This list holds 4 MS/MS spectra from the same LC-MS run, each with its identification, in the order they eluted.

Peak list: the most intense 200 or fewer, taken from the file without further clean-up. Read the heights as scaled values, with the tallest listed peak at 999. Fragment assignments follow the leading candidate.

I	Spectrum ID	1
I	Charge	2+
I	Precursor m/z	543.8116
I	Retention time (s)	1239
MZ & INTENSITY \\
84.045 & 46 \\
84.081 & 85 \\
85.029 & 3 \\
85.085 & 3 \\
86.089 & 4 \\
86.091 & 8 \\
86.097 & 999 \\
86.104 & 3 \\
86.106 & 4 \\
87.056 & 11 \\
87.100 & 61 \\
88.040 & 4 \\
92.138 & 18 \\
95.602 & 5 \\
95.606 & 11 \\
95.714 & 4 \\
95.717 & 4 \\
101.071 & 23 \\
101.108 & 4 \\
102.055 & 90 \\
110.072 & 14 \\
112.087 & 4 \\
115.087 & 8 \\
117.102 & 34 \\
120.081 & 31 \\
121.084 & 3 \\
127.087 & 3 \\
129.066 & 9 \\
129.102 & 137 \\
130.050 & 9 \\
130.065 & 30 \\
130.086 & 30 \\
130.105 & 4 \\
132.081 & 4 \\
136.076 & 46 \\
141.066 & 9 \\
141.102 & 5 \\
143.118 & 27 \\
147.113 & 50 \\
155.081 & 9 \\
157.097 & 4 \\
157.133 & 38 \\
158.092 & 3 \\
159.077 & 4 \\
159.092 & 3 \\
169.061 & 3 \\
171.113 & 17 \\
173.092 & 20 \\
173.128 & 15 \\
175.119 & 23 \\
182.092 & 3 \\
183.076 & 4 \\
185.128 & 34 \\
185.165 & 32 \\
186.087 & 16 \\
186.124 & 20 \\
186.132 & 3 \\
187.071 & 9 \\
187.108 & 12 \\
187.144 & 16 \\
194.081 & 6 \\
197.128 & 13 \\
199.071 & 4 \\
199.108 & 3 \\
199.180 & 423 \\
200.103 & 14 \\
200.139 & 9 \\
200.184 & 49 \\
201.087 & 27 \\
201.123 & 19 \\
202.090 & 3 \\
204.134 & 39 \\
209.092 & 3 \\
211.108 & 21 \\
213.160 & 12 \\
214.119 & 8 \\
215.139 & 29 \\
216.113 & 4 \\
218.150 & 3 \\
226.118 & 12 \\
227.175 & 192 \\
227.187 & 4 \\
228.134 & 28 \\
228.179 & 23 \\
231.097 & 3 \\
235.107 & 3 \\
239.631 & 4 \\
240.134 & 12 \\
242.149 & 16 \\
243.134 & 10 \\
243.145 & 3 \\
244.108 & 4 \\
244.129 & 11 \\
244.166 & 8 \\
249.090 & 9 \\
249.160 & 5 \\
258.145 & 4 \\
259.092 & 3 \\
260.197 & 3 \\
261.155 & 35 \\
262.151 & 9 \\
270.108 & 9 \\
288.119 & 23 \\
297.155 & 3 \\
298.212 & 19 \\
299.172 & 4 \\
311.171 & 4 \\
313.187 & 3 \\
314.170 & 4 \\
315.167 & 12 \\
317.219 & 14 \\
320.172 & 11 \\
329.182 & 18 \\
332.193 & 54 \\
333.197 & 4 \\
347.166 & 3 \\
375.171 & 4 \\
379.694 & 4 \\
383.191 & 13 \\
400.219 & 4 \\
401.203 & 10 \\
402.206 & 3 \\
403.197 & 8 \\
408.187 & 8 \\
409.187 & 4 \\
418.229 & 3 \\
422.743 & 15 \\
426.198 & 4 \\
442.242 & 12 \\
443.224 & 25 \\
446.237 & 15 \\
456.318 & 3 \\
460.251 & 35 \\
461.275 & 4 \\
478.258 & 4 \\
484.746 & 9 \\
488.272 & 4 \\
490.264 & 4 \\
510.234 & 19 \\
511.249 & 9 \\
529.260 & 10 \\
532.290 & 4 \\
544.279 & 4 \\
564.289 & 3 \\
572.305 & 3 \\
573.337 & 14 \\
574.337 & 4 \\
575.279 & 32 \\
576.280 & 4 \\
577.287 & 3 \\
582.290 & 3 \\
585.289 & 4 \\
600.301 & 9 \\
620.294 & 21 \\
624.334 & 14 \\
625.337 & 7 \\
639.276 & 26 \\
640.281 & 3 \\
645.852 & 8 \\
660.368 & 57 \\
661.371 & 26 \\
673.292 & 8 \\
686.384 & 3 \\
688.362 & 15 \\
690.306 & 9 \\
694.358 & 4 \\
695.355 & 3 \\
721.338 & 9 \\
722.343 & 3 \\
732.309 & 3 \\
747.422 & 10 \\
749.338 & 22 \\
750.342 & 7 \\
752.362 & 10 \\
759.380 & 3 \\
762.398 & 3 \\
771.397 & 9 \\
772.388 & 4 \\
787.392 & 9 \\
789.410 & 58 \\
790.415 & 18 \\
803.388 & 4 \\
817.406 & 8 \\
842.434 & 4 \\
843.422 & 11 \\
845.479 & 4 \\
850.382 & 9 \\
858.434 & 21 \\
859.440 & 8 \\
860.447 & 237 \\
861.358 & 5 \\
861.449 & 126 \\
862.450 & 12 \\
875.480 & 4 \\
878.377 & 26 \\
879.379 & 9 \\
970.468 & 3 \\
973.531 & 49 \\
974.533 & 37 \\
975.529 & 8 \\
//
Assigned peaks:
ion	m/z
y1	147.113
y2	261.155
y3	332.193
y4	460.251
y5	573.337
y6	660.368
y7	789.410
y8	860.447
y9	973.531
b2	227.175
b3	298.212
y1-H2O	129.102
y1-NH3	130.086
y2-H2O	243.145
y2-NH3	244.129
y3-NH3	315.167
y4-H2O	442.242
y4-NH3	443.224
y7-H2O	771.397
y7-NH3	772.388
y8-H2O	842.434
y8-NH3	843.422
a2	199.180
internal LA-CO	157.133
internal AN-CO	158.092
internal AE-CO	173.092
internal SL-CO	173.128
internal AE-H2O	183.076
internal LA	185.128
internal AN	186.087
internal QA	200.103
internal AE	201.087
internal SL	201.123
internal LQ	242.149
internal AES-H2O	270.108
internal AES	288.119
internal SLQ-H2O	311.171
internal LQA	313.187
internal LAE	314.170
internal SLQ	329.182
internal SLQA	400.219
internal LAES	401.203
imm E-H2O	84.045
imm K-NH3	84.081
imm L/I	86.097
imm N	87.056
imm Q	101.071
imm K	101.108
imm E	102.055
imm K-NH3 13C	85.085
a2 13C	200.184
internal AE 13C	202.090
b2 13C	228.179
y3 13C	333.197
internal LAES 13C	402.206
y5 13C	574.337
y6 13C	661.371
y7 13C	790.415
y8 13C	861.449
y8 13C2	862.450
y9 13C	974.533
y9 13C2	975.529
Best match: ILAESLQANK, probability 0.99
Theoretical neutral mass: 1085.6081 Da | Intensity explained: 71% | Source protein: Homoserine dehydrogenase (Cthe_0290, A3DC50) | Stretches of unproven order: none

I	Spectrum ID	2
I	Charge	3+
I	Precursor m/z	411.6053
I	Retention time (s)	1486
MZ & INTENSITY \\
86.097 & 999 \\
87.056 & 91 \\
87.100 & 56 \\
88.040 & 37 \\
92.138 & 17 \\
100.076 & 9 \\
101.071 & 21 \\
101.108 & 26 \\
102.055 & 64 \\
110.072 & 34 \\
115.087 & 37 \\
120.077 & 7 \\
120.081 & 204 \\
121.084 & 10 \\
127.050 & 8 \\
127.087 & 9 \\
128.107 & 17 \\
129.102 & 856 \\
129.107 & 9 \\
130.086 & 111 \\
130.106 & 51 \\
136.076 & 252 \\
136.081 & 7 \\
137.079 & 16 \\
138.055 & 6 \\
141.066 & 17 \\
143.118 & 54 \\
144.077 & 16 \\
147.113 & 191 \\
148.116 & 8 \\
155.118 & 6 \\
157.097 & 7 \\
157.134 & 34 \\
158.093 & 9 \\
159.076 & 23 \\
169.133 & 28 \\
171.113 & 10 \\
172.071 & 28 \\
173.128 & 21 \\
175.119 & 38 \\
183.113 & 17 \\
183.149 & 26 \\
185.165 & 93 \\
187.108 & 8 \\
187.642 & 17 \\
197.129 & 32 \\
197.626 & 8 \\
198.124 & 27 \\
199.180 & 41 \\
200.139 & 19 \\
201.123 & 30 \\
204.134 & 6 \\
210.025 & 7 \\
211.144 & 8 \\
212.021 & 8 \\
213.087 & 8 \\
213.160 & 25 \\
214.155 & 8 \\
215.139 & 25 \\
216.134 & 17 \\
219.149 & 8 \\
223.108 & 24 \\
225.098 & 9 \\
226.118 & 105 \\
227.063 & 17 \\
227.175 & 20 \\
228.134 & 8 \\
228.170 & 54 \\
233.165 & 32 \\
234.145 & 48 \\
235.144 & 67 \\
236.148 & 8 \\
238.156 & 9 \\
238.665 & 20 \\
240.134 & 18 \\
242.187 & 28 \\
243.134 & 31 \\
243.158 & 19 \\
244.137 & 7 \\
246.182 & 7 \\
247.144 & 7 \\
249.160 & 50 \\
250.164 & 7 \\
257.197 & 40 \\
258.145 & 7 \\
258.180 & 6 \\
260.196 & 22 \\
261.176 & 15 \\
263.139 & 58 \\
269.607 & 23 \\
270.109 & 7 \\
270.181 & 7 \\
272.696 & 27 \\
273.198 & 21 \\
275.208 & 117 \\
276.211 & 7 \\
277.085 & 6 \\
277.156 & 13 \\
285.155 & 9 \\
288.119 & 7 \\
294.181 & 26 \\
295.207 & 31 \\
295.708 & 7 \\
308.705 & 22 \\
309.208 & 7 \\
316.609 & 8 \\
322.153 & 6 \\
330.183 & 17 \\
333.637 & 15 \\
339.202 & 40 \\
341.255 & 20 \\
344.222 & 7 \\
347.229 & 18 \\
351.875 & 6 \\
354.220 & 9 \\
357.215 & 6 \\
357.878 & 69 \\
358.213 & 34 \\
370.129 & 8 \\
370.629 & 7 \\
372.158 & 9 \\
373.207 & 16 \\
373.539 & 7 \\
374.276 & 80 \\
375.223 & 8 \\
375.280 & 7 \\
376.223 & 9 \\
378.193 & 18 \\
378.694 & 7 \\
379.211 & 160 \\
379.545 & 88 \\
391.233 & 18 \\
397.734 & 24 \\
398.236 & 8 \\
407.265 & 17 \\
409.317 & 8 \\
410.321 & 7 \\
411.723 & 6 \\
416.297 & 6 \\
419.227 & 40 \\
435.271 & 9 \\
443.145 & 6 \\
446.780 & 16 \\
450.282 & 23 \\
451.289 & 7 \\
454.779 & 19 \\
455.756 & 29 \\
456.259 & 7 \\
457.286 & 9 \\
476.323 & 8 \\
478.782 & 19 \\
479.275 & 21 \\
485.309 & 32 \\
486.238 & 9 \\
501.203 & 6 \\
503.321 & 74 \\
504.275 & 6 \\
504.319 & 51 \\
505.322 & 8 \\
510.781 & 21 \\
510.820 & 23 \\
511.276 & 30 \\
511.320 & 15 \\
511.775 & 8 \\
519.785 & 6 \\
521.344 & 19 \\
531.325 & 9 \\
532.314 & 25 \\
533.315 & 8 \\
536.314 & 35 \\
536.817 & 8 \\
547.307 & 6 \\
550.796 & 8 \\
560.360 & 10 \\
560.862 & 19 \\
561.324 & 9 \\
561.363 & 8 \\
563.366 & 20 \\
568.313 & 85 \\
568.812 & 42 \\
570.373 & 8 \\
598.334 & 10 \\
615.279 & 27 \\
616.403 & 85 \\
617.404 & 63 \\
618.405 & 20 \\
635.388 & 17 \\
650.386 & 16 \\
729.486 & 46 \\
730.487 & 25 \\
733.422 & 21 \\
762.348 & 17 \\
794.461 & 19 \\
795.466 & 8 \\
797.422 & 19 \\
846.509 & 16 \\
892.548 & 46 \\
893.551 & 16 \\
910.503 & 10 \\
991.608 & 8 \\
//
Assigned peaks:
ion	m/z
y1	147.113
y2	275.208
y3	374.276
y3(2+)	187.642
y4	503.321
y5	616.403
y5(2+)	308.705
y6	729.486
y7	892.548
y7(2+)	446.780
y9(2+)	560.360
b2	242.187
b3	341.255
y1-H2O	129.102
y1-NH3	130.086
y2-H2O	257.197
y2-NH3	258.180
y4-H2O	485.309
y4-H2O(2+)	243.158
internal EVK-H2O	339.202
internal EVK	357.215
internal VYI	376.223
internal KVY	391.233
internal KVYI	504.319
imm L/I	86.097
imm K	101.108
imm E	102.055
imm Y	136.076
imm L/I 13C	87.100
y1-H2O 13C	130.106
imm Y 13C	137.079
y1 13C	148.116
y2 13C	276.211
y5(2+) 13C	309.208
y3 13C	375.280
internal KVYI 13C	505.322
y5 13C	617.404
y5 13C2	618.405
y6 13C	730.487
y7 13C	893.551
Best match: IKVYILEVKK, probability 0.99
Theoretical neutral mass: 1231.7904 Da | Intensity explained: 51% | Source protein: Transcription termination/antitermination protein NusA (nusA, U4Q8N7) | Stretches of unproven order: none
Probably mixed in: VPQLM[Oxidation]EFVKK (3+, m/z 412.23): b2 197.129, y4 521.344, y5 650.386, y6 797.422, y7 910.503

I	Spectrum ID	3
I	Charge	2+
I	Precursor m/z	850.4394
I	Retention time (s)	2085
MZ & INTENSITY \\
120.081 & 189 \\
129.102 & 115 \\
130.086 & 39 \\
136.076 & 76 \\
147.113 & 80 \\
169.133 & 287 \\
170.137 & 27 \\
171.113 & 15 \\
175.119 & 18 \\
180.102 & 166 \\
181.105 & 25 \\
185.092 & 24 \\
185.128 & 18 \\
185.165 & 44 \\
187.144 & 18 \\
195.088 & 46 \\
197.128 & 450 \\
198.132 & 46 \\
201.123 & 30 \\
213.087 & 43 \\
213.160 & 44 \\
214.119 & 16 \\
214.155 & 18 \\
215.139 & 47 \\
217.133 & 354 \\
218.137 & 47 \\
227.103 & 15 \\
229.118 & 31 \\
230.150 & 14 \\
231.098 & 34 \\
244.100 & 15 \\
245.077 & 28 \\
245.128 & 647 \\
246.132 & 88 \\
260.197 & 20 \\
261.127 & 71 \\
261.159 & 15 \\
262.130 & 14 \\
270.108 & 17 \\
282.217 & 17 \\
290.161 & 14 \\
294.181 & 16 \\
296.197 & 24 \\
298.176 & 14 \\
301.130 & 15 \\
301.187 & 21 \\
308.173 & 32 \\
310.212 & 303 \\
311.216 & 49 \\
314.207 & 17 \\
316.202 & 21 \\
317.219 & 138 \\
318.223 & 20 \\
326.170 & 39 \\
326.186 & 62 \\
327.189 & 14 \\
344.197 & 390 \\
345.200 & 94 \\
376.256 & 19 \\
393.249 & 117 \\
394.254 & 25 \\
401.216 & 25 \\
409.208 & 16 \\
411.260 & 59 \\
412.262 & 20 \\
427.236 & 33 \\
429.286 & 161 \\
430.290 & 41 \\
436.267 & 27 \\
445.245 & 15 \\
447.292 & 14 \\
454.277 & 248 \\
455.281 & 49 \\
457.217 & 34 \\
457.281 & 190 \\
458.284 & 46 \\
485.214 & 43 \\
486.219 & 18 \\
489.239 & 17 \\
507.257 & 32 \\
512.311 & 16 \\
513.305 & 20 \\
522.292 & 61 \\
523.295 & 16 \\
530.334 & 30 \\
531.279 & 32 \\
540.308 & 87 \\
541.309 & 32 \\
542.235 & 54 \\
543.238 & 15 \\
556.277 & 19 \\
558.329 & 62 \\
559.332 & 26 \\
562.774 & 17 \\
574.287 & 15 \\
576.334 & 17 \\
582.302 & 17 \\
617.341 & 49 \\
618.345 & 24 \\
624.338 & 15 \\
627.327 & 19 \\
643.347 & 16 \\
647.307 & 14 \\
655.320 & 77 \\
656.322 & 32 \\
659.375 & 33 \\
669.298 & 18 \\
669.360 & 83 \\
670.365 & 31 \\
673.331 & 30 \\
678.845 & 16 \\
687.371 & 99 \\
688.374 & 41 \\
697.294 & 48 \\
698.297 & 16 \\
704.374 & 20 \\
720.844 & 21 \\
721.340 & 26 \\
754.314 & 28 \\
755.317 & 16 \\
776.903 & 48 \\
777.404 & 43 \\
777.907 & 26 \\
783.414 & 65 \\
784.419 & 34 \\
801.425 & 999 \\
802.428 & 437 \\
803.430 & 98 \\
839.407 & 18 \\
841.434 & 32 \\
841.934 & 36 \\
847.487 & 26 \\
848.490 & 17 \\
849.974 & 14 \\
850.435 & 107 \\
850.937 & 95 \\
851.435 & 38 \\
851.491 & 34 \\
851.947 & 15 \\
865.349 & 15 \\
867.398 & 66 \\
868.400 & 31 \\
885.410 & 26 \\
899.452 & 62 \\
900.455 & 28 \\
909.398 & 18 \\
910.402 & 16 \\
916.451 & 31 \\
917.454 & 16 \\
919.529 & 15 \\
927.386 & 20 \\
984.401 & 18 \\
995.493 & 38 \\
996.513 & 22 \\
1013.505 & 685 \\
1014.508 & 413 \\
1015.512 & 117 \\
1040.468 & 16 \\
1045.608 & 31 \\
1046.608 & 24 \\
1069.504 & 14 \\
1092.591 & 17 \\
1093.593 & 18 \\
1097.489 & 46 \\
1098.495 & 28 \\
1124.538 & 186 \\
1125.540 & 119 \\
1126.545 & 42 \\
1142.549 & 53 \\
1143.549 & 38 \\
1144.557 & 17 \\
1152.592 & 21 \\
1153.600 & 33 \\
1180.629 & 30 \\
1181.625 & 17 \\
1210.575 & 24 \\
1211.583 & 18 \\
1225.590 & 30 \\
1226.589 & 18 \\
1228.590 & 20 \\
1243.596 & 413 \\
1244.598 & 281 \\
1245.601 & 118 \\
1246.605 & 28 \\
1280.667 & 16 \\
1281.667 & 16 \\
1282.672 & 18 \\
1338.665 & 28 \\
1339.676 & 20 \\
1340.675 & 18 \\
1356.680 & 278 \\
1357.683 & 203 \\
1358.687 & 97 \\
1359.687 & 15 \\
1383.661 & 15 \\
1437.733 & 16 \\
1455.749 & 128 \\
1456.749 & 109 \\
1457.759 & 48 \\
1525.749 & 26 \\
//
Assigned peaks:
ion	m/z
y1	147.113
y2	260.197
y3	317.219
y4	454.277
y5	617.341
y6	704.374
y7	801.425
y7(2+)	401.216
y8	916.451
y9	1013.505
y9(2+)	507.257
y10	1142.549
y11	1243.596
y12	1356.680
y12(2+)	678.845
y13	1455.749
y14(2+)	776.903
b2	245.128
b3	344.197
b4	457.281
b5	558.329
b6	687.371
b8	899.452
b9	996.513
b12	1383.661
b13(2+)	720.844
y1-H2O	129.102
y1-NH3	130.086
y4-H2O	436.267
y7-H2O	783.414
y9-H2O	995.493
y10-H2O	1124.538
y10-H2O(2+)	562.774
y11-H2O	1225.590
y12-H2O	1338.665
y13-H2O	1437.733
b3-H2O	326.186
b6-H2O	669.360
b11-H2O	1228.590
a2	217.133
a3	316.202
a4	429.286
a5	530.334
a6	659.375
precursor-H2O(2+)	841.434
precursor(2+)	850.435
internal PV-CO	169.133
internal GL	171.113
internal PS	185.092
internal VL-CO	185.165
internal LT-CO	187.144
internal HG	195.088
internal PV	197.128
internal PD	213.087
internal VL	213.160
internal LT	215.139
internal EP	227.103
internal TE	231.098
internal VLT-H2O	296.197
internal YH	301.130
internal HGL	308.173
internal PVL	310.212
internal VLT	314.207
internal PVLT	411.260
internal PSYH	485.214
internal PSYHG	542.235
internal PSYHGL	655.320
internal PDPSYH	697.294
imm F	120.081
imm Y	136.076
internal PV-CO 13C	170.137
internal PV 13C	198.132
a2 13C	218.137
b2 13C	246.132
internal PVL 13C	311.216
y3 13C	318.223
b3-H2O 13C	327.189
b3 13C	345.200
internal PVLT 13C	412.262
a4 13C	430.290
y4 13C	455.281
b4 13C	458.284
internal PSYH 13C	486.219
internal PSYHG 13C	543.238
b5 13C	559.332
y5 13C	618.345
internal PSYHGL 13C	656.322
b6-H2O 13C	670.365
b6 13C	688.374
internal PDPSYH 13C	698.297
b13(2+) 13C	721.340
y14(2+) 13C	777.404
y14(2+) 13C2	777.907
y7-H2O 13C	784.419
y7 13C	802.428
y7 13C2	803.430
precursor-H2O(2+) 13C	841.934
precursor(2+) 13C	850.937
precursor(2+) 13C2	851.435
b8 13C	900.455
y8 13C	917.454
y9 13C	1014.508
y9 13C2	1015.512
y10-H2O 13C	1125.540
y10-H2O 13C2	1126.545
y10 13C	1143.549
y10 13C2	1144.557
y11-H2O 13C	1226.589
y11 13C	1244.598
y11 13C2	1245.601
y11 13C3	1246.605
y12-H2O 13C	1339.676
y12-H2O 13C2	1340.675
y12 13C	1357.683
y12 13C2	1358.687
y12 13C3	1359.687
y13 13C	1456.749
y13 13C2	1457.759
Best match: FPVLTEPDPSYHGLK, probability 0.99
Theoretical neutral mass: 1698.8617 Da | Intensity explained: 84% | Source protein: O-acetylhomoserine/O-acetylserine sulfhydrylase (Cthe_1842, A3DGI4) | Stretches of unproven order: none

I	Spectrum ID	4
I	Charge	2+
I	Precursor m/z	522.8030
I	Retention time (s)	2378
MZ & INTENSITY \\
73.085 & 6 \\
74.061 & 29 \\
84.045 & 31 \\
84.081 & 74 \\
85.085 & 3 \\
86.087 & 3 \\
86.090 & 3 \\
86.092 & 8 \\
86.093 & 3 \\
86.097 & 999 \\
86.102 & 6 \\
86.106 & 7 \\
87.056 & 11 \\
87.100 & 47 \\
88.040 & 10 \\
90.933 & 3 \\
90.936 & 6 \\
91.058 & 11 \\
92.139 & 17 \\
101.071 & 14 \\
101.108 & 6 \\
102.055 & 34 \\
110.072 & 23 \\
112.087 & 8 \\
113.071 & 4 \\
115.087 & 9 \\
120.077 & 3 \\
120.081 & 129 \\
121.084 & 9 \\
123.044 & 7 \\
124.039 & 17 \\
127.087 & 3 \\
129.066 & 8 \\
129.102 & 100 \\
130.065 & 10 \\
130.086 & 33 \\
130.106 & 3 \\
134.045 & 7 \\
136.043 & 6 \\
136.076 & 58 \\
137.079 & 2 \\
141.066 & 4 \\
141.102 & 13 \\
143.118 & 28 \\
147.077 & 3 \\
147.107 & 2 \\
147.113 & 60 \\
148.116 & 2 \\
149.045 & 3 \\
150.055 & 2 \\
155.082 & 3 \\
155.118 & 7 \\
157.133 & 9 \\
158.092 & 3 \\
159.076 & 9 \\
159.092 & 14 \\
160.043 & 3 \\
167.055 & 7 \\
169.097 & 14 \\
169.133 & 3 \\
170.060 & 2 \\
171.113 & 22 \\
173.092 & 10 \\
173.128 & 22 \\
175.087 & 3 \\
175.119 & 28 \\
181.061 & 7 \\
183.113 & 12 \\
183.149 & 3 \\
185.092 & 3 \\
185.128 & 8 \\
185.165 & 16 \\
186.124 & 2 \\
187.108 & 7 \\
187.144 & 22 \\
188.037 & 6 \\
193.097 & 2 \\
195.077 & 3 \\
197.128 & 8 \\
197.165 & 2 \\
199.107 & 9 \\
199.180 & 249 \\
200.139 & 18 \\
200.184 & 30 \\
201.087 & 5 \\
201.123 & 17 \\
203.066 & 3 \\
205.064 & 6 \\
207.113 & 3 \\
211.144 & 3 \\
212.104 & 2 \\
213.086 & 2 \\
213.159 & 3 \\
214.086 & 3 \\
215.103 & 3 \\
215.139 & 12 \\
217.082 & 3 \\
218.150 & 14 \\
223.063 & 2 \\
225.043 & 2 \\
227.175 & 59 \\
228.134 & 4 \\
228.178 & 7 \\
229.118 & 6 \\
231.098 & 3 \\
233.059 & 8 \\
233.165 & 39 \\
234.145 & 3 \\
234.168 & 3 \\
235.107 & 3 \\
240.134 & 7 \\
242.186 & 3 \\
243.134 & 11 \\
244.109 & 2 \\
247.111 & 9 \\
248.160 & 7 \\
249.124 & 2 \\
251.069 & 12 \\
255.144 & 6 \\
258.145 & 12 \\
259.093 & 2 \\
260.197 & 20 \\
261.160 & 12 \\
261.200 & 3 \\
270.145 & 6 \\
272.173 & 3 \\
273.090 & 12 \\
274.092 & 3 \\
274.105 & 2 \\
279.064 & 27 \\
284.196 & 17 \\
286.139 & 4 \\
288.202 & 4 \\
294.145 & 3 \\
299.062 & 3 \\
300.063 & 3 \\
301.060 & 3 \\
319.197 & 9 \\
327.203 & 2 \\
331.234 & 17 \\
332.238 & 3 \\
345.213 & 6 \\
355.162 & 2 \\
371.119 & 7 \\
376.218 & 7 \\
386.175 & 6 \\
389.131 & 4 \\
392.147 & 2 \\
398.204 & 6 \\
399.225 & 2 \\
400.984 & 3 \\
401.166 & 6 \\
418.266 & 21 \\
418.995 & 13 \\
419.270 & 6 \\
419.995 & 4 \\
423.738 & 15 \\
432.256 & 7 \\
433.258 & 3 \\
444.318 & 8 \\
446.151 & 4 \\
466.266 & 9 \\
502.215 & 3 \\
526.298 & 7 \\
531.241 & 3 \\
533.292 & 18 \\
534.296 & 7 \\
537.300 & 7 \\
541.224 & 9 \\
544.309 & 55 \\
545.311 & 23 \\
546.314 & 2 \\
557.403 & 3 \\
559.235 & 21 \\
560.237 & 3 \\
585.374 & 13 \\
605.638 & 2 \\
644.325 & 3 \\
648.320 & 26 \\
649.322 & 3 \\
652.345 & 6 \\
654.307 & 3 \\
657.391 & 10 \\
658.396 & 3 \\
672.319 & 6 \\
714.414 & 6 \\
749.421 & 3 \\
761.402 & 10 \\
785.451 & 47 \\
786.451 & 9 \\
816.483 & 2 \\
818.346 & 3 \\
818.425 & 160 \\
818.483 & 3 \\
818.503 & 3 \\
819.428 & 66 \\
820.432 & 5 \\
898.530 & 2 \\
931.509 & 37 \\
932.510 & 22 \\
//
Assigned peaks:
ion	m/z
y1	147.113
y2	260.197
y3	331.234
y4	418.266
y5	533.292
y6	648.320
y7	761.402
y8	818.425
y9	931.509
b2	227.175
b3	284.196
y1-H2O	129.102
y1-NH3	130.086
y2-H2O	242.186
y5-H2O(2+)	258.145
a2	199.180
internal SA-H2O	141.066
internal LG-CO	143.118
internal AL-CO	157.133
internal SA	159.076
internal LG	171.113
internal AL	185.128
internal LD-CO	201.123
internal DS	203.066
internal LD	229.118
internal DSA	274.105
internal GLD	286.139
internal DDSA	389.131
internal LGLD	399.225
internal GLDD	401.166
imm K-NH3	84.081
imm L/I	86.097
imm D	88.040
imm K	101.108
imm K-NH3 13C	85.085
y1-H2O 13C	130.106
y1 13C	148.116
a2 13C	200.184
b2 13C	228.178
y2 13C	261.200
y3 13C	332.238
y4 13C	419.270
y5 13C	534.296
y6 13C	649.322
y8 13C	819.428
y8 13C2	820.432
y9 13C	932.510
Best match: ILGLDDSALK, probability 0.99
Theoretical neutral mass: 1043.5863 Da | Intensity explained: 61% | Stretches of unproven order: none

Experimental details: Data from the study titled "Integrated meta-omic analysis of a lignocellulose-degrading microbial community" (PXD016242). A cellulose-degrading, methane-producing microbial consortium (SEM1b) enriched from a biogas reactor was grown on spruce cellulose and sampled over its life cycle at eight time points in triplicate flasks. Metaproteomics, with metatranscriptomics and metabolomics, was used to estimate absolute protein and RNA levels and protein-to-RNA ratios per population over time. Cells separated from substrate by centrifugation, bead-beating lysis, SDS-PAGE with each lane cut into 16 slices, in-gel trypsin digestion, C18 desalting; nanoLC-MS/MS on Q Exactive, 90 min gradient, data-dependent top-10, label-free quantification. Sample details: organism: SEM1b microbial consortium (Ruminiclostridium thermocellum, Coprothermobacter proteolyticus, Methanothermobacter thermautotrophicus and others); material: cells from culture; medium: spruce cellulose medium; time: 23 h. For digestion, trypsin was used. MS2 spectra: HCD, acquired on Q Exactive.